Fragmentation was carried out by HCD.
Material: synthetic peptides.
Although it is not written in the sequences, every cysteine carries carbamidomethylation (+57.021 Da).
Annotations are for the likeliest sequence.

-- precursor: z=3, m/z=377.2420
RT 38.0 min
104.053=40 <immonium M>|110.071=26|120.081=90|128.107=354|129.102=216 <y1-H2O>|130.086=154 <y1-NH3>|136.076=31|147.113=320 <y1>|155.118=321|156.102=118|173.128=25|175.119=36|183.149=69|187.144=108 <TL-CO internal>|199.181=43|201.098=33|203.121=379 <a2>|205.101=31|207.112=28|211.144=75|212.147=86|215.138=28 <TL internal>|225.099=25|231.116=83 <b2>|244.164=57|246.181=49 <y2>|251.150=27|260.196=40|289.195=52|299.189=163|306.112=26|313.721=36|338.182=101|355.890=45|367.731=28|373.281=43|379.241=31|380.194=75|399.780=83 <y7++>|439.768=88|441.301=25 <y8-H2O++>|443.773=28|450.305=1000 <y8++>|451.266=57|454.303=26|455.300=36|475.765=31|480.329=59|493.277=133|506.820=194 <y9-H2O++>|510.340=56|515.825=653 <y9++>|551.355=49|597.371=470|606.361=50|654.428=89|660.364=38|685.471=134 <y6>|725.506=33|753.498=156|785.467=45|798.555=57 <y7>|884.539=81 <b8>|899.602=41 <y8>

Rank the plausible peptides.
{"VMTLGRILVK": 0.99}

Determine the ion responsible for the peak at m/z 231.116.
m/z 231.116 is b2: the first 2 residues (VM), charge 1+.

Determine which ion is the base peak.
m/z 450.305 corresponds to y8++, i.e. the last 8 residues (TLGRILVK), charge 2+.

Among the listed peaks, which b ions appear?
b2 and b8.

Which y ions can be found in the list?
y1, y2, y6, y7, y8 and y9.